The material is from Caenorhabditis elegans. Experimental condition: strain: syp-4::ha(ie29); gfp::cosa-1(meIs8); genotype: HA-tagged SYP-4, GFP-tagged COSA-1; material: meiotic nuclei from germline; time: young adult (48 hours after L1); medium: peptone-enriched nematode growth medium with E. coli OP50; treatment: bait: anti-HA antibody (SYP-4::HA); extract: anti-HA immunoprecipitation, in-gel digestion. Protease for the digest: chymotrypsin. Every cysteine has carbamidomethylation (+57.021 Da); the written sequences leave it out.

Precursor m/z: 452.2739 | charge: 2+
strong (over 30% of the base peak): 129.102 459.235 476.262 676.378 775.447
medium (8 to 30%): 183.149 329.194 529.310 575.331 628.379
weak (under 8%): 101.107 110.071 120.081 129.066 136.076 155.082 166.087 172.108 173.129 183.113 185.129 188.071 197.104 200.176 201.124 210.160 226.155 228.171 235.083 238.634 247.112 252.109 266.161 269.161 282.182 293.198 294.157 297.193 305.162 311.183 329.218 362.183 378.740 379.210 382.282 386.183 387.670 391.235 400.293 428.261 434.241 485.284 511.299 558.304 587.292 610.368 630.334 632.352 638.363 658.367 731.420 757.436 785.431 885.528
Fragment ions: 166.09 (y1+) | 379.21 (y3+) | 476.26 (y4+) | 238.63 (y4++) | 575.33 (y5+) | 676.38 (y6+) | 775.45 (y7+) | 228.17 (b2+) | 329.22 (b3+) | 305.16 (y2-NH3+) | 362.18 (y3-NH3+) | 459.24 (y4-NH3+) | 558.30 (y5-NH3+) | 658.37 (y6-H2O+) | 757.44 (y7-H2O+) | 210.16 (b2-H2O+) | 101.11 (a1+) | 200.18 (a2+) | 155.08 (internal-PG) | 173.13 (internal-VT-CO) | 183.11 (internal-VT-H2O) | 201.12 (internal-VT) | 311.18 (internal-PGR) | 120.08 (F immonium)
Possible identities:
1. KVTVPGRF: very high, 99%
Mods: none; Theoretical neutral mass: 902.5338 Da; Mass error: -0.6 ppm; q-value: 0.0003; Species: Caenorhabditis elegans; Measured neutral mass: 902.533 Da; Residues whose order the peaks leave open: G6-R7